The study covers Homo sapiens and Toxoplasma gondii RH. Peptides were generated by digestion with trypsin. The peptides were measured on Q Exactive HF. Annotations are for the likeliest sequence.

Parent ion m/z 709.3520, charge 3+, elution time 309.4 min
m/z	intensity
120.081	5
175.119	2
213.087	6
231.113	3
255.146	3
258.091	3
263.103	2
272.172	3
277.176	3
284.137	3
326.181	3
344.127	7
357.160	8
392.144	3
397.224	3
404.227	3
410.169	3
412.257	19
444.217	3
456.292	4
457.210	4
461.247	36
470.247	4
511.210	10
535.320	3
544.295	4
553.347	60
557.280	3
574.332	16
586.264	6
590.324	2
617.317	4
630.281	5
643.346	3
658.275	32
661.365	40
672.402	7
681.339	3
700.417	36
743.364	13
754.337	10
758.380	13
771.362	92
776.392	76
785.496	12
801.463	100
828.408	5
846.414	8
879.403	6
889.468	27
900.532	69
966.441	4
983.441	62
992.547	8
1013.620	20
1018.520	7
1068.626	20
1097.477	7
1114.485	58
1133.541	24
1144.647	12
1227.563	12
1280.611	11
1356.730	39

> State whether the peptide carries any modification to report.
Yes, the following: carbamidomethylation on C5.

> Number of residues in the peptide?
Residues: 19.

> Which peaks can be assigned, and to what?
120.08: imm(F) | 175.12: y1 | 357.16: internal PC(+57.02)V | 392.14: internal FDE | 404.23: y3 | 410.17: internal FFD | 444.22: y4-NH3 | 461.25: y4 | 470.25: internal PC(+57.02)VL | 574.33: y5 | 586.26: b6 | 617.32: internal PC(+57.02)VLF | 643.35: y6-H2O | 661.37: y6 | 681.34: b7-H2O | 758.38: y7-H2O | 776.39: y7 | 828.41: b8-H2O | 846.41: b8 | 889.47: y8 | 1018.52: y9 | 1133.54: y10 | 1280.61: y11

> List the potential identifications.
AASPC(+57.02)VLFFDELDSIGTQR - 0.90
Probably co-isolated: HMQNFIPDMLVTFPLAPR [z=3] - 272.17: y2 | 456.29: y4 | 511.21: b4 | 553.35: y5 | 658.28: b5 | 700.42: y6 | 771.36: b6 | 801.46: y7 | 900.53: y8 | 983.44: b8 | 1013.62: y9 | 1114.49: b9 | 1227.56: b10 | 1356.73: y12